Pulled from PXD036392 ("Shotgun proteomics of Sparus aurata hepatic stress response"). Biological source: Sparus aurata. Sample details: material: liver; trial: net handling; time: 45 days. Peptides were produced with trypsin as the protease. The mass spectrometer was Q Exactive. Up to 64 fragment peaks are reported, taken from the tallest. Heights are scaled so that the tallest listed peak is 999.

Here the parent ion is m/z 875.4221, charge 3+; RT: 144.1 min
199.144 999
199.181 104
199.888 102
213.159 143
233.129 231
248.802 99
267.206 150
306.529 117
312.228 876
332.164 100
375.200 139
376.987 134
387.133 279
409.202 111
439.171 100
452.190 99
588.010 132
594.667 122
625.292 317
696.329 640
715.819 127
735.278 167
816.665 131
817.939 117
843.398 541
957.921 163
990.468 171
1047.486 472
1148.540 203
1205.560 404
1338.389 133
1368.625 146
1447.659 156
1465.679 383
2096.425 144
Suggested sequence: VVLLPEC[Carbamidomethyl]FNSPYGTGFFASYAER
Est. probability: 0.99
Alternatives: none
Modified residues: carbamidomethylation on C7
Error: +1.1 ppm
Bonds covered: 12 of 22
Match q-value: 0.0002
Protein's organism: Sparus aurata
Neutral mass: 2623.244 Da
Stretches of unproven order: L4-S10, S19-Y20, A21-R23
Marked peaks: 199.144 [b2+] | 213.159 [internal VL] | 312.228 [b3+] | 375.200 [y3+] | 387.133 [internal PEC[Carbamidomethyl]] | 625.292 [y5+] | 696.329 [y6+] | 735.278 [internal PEC[Carbamidomethyl]FNS] | 843.398 [y7+] | 990.468 [y8+] | 1047.486 [y9+] | 1148.540 [y10+] | 1205.560 [y11+] | 1368.625 [y12+] | 1447.659 [y13-H2O+] | 1465.679 [y13+]